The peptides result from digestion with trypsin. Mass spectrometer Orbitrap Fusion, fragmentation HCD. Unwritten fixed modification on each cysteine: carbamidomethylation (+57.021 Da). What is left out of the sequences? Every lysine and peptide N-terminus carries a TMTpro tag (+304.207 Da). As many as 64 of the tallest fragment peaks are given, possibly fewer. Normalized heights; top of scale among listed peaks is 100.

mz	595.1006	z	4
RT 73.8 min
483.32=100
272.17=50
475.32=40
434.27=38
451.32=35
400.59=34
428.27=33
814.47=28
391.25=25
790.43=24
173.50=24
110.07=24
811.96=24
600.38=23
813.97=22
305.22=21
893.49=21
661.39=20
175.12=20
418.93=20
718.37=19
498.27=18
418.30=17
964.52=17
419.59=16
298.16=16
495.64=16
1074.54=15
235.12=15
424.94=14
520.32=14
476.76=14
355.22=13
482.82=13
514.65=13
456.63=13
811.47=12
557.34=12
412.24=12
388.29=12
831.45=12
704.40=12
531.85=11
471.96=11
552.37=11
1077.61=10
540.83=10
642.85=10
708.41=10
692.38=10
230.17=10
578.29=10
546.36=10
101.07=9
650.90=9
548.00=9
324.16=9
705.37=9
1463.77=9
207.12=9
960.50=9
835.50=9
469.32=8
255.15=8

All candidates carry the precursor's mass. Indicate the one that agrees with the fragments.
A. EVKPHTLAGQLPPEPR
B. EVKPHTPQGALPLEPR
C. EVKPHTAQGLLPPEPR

A: EVKPHTLAGQLPPEPR.

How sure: very high, 99%
Fragment ions: 101.07 imm. Q, 110.07 imm. H, 175.12 y1, 207.12 PH-CO internal, 235.12 PH internal, 255.15 y2-NH3, 272.17 y2, 298.16 y5²⁺, 305.22 tag ion, 324.16 PPE internal, 400.59 b5³⁺, 434.27 b6³⁺, 471.96 b7³⁺, 483.32 b3²⁺, 495.64 b8³⁺, 498.27 y4, 514.65 b9³⁺, 531.85 b4²⁺, 557.34 b10³⁺, 578.29 y5-NH3, 600.38 b5²⁺, 650.90 b6²⁺, 708.41 y6, 835.50 b10²⁺, 893.49 y8, 964.52 y9, 1077.61 y10